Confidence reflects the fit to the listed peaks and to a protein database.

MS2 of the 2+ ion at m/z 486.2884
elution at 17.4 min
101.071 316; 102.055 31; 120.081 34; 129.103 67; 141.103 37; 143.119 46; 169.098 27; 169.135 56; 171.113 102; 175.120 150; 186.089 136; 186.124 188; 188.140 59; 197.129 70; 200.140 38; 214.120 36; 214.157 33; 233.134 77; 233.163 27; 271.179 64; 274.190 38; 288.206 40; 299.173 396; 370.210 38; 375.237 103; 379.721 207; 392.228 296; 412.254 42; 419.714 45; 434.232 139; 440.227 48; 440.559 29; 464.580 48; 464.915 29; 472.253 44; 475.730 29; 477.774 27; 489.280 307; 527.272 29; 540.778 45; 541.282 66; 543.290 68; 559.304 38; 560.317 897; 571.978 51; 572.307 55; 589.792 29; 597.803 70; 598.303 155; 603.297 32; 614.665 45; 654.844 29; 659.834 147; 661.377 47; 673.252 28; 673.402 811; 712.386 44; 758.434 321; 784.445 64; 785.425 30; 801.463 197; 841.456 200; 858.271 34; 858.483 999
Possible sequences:
1) IGQLANSIR - 0.99
Modifications: none
Elemental formula: C41H74N14O13
Precursor mass error: +6.4 ppm
Bonds covered: 8 of 8
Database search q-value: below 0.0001
Protein: Phenylalanine--tRNA ligase alpha subunit (pheS, A0A1M6F6U9)
Residues: 57-65
Interpreted peaks:
101.071 316 <Q immonium>; 102.055 31 <?>; 120.081 34 <?>; 129.103 67 <?>; 141.103 37 <?>; 143.119 46 <a2>; 169.098 27 <?>; 169.135 56 <?>; 171.113 102 <b2>; 175.120 150 <y1>; 186.089 136 <internal GQ>; 186.124 188 <?>; 188.140 59 <?>; 197.129 70 <?>; 200.140 38 <?>; 214.120 36 <?>; 214.157 33 <?>; 233.134 77 <?>; 233.163 27 <?>; 271.179 64 <a3>; 274.190 38 <?>; 288.206 40 <y2>; 299.173 396 <b3>; 370.210 38 <internal GQLA>; 375.237 103 <y3>; 379.721 207 <?>; 392.228 296 <y7-H2O++>; 412.254 42 <b4>; 419.714 45 <?>; 434.232 139 <?>; 440.227 48 <?>; 440.559 29 <?>; 464.580 48 <?>; 464.915 29 <?>; 472.253 44 <y4-NH3>; 475.730 29 <?>; 477.774 27 <precursor-NH3++>; 489.280 307 <y4>; 527.272 29 <?>; 540.778 45 <?>; 541.282 66 <?>; 543.290 68 <y5-NH3>; 559.304 38 <?>; 560.317 897 <y5>; 571.978 51 <?>; 572.307 55 <?>; 589.792 29 <?>; 597.803 70 <?>; 598.303 155 <?>; 603.297 32 <?>; 614.665 45 <?>; 654.844 29 <?>; 659.834 147 <?>; 661.377 47 <?>; 673.252 28 <?>; 673.402 811 <y6>; 712.386 44 <?>; 758.434 321 <?>; 784.445 64 <?>; 785.425 30 <?>; 801.463 197 <y7>; 841.456 200 <y8-NH3>; 858.271 34 <?>; 858.483 999 <y8>

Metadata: organism=Desulfofundulus sp. TPOSR. Sample conditions: strain: TPOSR (DSM 110707); genome: GCF_011393055.1; material: cells; treatment: lactate (20 mM) as electron donor; time: mid-exponential phase. The peptides result from digestion with trypsin. Precursors were fragmented using HCD; instrument: Orbitrap Exploris 480.